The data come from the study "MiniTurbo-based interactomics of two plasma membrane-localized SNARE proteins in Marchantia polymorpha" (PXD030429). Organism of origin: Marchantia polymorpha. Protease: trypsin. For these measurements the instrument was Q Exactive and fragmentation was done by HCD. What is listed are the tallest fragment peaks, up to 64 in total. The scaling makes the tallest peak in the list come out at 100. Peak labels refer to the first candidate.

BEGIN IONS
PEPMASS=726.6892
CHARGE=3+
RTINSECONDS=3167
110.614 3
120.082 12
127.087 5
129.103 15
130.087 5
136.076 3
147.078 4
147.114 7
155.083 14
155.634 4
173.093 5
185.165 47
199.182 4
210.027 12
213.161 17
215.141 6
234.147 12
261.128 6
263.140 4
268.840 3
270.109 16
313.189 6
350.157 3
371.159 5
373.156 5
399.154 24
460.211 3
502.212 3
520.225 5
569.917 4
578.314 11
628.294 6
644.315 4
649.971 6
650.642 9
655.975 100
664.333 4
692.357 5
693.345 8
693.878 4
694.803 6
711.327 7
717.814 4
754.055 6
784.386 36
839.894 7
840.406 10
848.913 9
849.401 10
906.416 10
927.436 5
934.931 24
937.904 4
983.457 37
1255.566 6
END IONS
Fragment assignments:
147.114 → y1 +K
234.147 → y2 +S
578.314 → y6
693.345 → y7 +D
840.406 → y8 +F
927.436 → y9 +S
1255.566 → y13
628.294 → y13^2
784.386 → y16^2 +PSK
848.913 → y17^2 +E
906.416 → y18^2 +D
934.931 → y19^2 +G
983.457 → y20^2 +P
655.975 → y20^3
213.161 → b2 +VI
129.103 → y1-H2O
130.087 → y1-NH3
839.894 → y17-H2O^2
185.165 → a2
127.087 → int. PG-CO
155.083 → int. PG
270.109 → int. PGD
313.189 → int. PSK
399.154 → int. PGDE
120.082 → imm(F)
Rank 1: VIPGDEPSKGPSSSFDSSGLSK
Confidence: 0.99
Other possibilities: none
PTMs: none
Share of listed intensity explained: 74%
Backbone bonds with an ion: 12 of 21
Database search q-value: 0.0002
Protein match: Uncharacterized protein (AXG93_3556s1030, A0A176WJB8)
Neutral mass: 2177.046 Da
Order taken from the database: V1-I2, P7-K9, G10-S13, S17-L20